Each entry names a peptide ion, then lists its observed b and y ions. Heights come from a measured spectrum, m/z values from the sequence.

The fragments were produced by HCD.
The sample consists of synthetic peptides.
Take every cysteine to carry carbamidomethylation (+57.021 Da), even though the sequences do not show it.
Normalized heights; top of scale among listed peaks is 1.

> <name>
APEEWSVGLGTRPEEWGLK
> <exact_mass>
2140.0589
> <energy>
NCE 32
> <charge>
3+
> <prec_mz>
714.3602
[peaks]
[147.113, 0.407] "y1"
[159.113, 0.034] "y3 2+"
[169.097, 0.444] "b2"
[260.197, 0.160] "y2"
[298.140, 0.217] "b3"
[317.218, 0.227] "y3"
[427.182, 0.279] "b4"
[503.298, 0.258] "y4"
[586.807, 0.074] "y10 2+"
[613.262, 0.065] "b5"
[632.340, 0.077] "y5"
[643.349, 0.063] "y11 2+"
[671.859, 0.604] "y12 2+"
[721.394, 0.357] "y13 2+"
[764.910, 0.843] "y14 2+"
[857.949, 0.870] "y15 2+"
[858.436, 1.000] "y7"
[922.471, 0.853] "y16 2+"
[986.992, 0.755] "y17 2+"
[1172.606, 0.124] "y10"
[1342.711, 0.178] "y12"
[1441.780, 0.049] "y13"
//

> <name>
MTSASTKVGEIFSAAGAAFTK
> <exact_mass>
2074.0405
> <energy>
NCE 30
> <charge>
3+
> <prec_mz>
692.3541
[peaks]
[147.113, 0.099] "y1"
[233.095, 0.545] "b2"
[248.160, 0.233] "y2"
[395.229, 0.317] "y3"
[466.266, 0.094] "y4"
[594.325, 0.663] "y6"
[665.362, 0.899] "y7"
[736.399, 0.677] "y8"
[806.408, 0.128] "b8"
[823.431, 1.000] "y9"
[878.467, 0.131] "y18 2+"
[921.983, 0.645] "y19 2+"
[970.499, 0.597] "y10"
[972.507, 0.382] "y20 2+"
[992.472, 0.348] "b10"
[1105.556, 0.123] "b11"
[1269.647, 0.306] "y13"
[1368.716, 0.136] "y14"
//

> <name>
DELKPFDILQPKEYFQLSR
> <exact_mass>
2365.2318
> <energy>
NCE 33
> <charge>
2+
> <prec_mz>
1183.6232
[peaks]
[175.119, 0.117] "y1"
[245.077, 0.900] "b2"
[358.161, 0.140] "b3"
[813.425, 0.143] "y6"
[845.404, 0.113] "b7"
[940.999, 0.241] "y15 2+"
[942.468, 0.087] "y7"
[1071.572, 0.065] "b9"
[1167.616, 1.000] "y9"
[1295.674, 0.215] "y10"
[1296.683, 0.363] "b11"
[1408.758, 0.221] "y11"
[1521.842, 0.189] "y12"
[1863.953, 0.091] "b15"
//

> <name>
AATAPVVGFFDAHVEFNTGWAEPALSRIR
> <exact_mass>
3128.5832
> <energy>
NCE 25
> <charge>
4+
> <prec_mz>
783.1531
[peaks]
[143.081, 0.080] "b2"
[175.119, 0.012] "y1"
[244.129, 0.219] "b3"
[315.166, 0.085] "b4"
[406.759, 0.072] "y7 2+"
[412.219, 0.007] "b5"
[471.280, 0.006] "y8 2+"
[511.287, 0.009] "b6"
[610.356, 0.008] "b7"
[628.349, 0.012] "y11 2+"
[661.678, 0.019] "y17 3+"
[678.873, 0.013] "y12 2+"
[685.357, 0.065] "y18 3+"
[723.699, 0.012] "y19 3+"
[735.894, 0.024] "y13 2+"
[772.722, 0.039] "y20 3+"
[809.428, 0.043] "y14 2+"
[812.510, 0.018] "y7"
[821.745, 0.046] "y21 3+"
[840.752, 0.272] "y22 3+"
[873.775, 0.417] "y23 3+"
[873.950, 0.048] "y15 2+"
[906.798, 0.104] "y24 3+"
[923.484, 0.077] "y16 2+"
[939.149, 1.000] "y25 3+"
[962.828, 0.072] "y26 3+"
[992.013, 0.065] "y17 2+"
[996.510, 0.011] "y27 3+"
[1027.532, 0.067] "y18 2+"
[1076.541, 0.008] "b11"
[1085.045, 0.044] "y19 2+"
[1158.580, 0.074] "y20 2+"
[1232.114, 0.047] "y21 2+"
[1260.625, 0.146] "y22 2+"
[1310.159, 0.106] "y23 2+"
[1359.693, 0.011] "y24 2+"
//

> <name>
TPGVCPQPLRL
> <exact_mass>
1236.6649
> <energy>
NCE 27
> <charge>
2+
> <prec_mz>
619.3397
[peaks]
[199.108, 0.139] "b2"
[256.129, 0.182] "b3"
[288.203, 0.053] "y2"
[355.198, 0.297] "b4"
[362.229, 0.042] "y6 2+"
[401.287, 0.005] "y3"
[442.245, 0.164] "y7 2+"
[491.779, 0.008] "y8 2+"
[498.340, 0.223] "y4"
[515.228, 0.209] "b5"
[520.289, 0.019] "y9 2+"
[553.792, 0.143] "b10 2+"
[568.816, 1.000] "y10 2+"
[612.281, 0.007] "b6"
[626.398, 0.035] "y5"
[723.451, 0.869] "y6"
[740.340, 0.085] "b7"
[883.482, 0.800] "y7"
[950.476, 0.020] "b9"
[982.550, 0.082] "y8"
[1039.572, 0.339] "y9"
[1136.625, 0.016] "y10"
//